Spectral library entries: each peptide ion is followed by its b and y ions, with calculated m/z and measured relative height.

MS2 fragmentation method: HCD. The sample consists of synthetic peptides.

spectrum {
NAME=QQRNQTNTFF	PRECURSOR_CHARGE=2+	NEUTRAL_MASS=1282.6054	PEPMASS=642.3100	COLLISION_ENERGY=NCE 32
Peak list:
[166.086] 66 "y1"
[257.124] 13 "b2"
[313.155] 87 "y2"
[378.691] 29 "b6++"
[435.712] 36 "b7++"
[486.236] 43 "b8++"
[527.268] 25 "b4"
[655.327] 55 "b5"
[756.375] 59 "b6"
[870.418] 89 "b7"
[971.465] 100 "b8"
[1027.496] 22 "y8"
[1118.534] 14 "b9"
}

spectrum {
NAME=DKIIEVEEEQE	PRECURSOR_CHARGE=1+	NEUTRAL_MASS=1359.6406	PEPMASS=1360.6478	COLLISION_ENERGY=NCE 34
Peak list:
[148.060] 6 "y1"
[244.129] 72 "b2"
[276.119] 22 "y2"
[357.213] 100 "b3"
[405.162] 11 "y3"
[470.297] 63 "b4"
[534.204] 6 "y4"
[599.340] 91 "b5"
[663.247] 8 "y5"
[698.408] 87 "b6"
[762.315] 8 "y6"
[827.451] 48 "b7"
[891.358] 5 "y7"
[956.494] 46 "b8"
[1004.442] 5 "y8"
[1085.536] 36 "b9"
[1213.595] 22 "b10"
}

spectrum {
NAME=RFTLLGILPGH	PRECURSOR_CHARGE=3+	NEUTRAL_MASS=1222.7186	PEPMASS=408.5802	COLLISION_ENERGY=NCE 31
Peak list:
[155.579] 2 "y3++"
[156.077] 52 "y1"
[212.121] 2 "y4++"
[213.098] 20 "y2"
[304.177] 3 "b2"
[310.151] 100 "y3"
[405.224] 21 "b3"
[423.235] 29 "y4"
[518.309] 66 "b4"
[593.341] 10 "y6"
[631.393] 8 "b5"
[688.414] 39 "b6"
[801.498] 10 "b7"
}

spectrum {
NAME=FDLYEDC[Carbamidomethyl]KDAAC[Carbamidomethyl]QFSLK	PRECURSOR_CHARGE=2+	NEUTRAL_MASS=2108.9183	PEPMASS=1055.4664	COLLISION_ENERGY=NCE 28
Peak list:
[147.113] 10 "y1"
[260.197] 11 "y2"
[263.103] 15 "b2"
[347.229] 23 "y3"
[376.187] 30 "b3"
[494.297] 17 "y4"
[539.250] 11 "b4"
[622.356] 8 "y5"
[664.310] 10 "y11++"
[668.293] 7 "b5"
[721.824] 4 "y12++"
[782.387] 17 "y6"
[783.320] 14 "b6"
[786.345] 18 "y13++"
[808.821] 2 "b13++"
[853.424] 15 "y7"
[867.877] 38 "y14++"
[882.356] 3 "b14++"
[924.419] 100 "y15++"
[981.932] 9 "y16++"
[982.414] 8 "b16++"
[1039.488] 29 "y9"
[1071.445] 7 "b8"
[1167.583] 11 "y10"
[1186.472] 13 "b9"
[1257.509] 6 "b10"
[1327.613] 25 "y11"
[1442.640] 18 "y12"
[1488.577] 4 "b12"
[1571.683] 13 "y13"
[1850.736] 3 "b15"
}

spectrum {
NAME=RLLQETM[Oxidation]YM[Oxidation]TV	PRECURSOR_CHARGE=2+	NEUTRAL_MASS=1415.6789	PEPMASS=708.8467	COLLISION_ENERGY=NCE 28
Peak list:
[118.086] 4 "y1"
[219.134] 55 "y2"
[270.192] 5 "b2"
[366.169] 15 "y3"
[371.216] 2 "b6++"
[383.277] 24 "b3"
[444.734] 16 "b7++"
[511.335] 28 "b4"
[526.266] 24 "b8++"
[529.233] 8 "y4"
[599.783] 21 "b9++"
[640.378] 34 "b5"
[650.307] 19 "b10++"
[676.268] 4 "y5"
[741.425] 28 "b6"
[777.316] 3 "y6"
[888.461] 100 "b7"
[1051.524] 91 "b8"
[1198.559] 55 "b9"
[1299.607] 5 "b10"
}

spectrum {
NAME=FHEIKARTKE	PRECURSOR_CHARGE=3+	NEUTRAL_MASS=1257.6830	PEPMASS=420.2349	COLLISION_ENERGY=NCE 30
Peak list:
[148.060] 25 "y1"
[276.155] 2 "y2"
[285.135] 87 "b2"
[302.674] 4 "y5++"
[366.722] 21 "y6++"
[414.177] 25 "b3"
[423.264] 31 "y7++"
[487.785] 54 "y8++"
[527.261] 4 "b4"
[533.304] 6 "y4"
[556.322] 100 "b9++"
[604.341] 31 "y5"
[732.436] 25 "y6"
[845.520] 23 "y7"
[974.563] 4 "y8"
}

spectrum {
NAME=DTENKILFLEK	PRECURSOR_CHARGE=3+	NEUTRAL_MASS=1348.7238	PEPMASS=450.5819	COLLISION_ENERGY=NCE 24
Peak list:
[147.113] 14 "y1"
[195.123] 1 "y3++"
[217.082] 22 "b2"
[268.658] 11 "y4++"
[276.155] 19 "y2"
[294.635] 2 "b5++"
[325.200] 9 "y5++"
[351.177] 2 "b6++"
[389.239] 30 "y3"
[445.789] 4 "y7++"
[460.167] 6 "b4"
[502.811] 25 "y8++"
[536.308] 100 "y4"
[567.332] 49 "y9++"
[588.262] 25 "b5"
[617.856] 13 "y10++"
[649.392] 61 "y5"
[701.346] 48 "b6"
[762.476] 15 "y6"
[814.430] 10 "b7"
[890.571] 1 "y7"
}

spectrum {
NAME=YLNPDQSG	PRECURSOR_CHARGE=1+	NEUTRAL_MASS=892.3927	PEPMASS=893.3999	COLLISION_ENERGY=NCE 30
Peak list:
[277.155] 17 "b2"
[291.130] 15 "y3"
[391.198] 21 "b3"
[406.157] 5 "y4"
[503.210] 100 "y5"
[603.277] 5 "b5"
[617.253] 23 "y6"
[731.336] 5 "b6"
}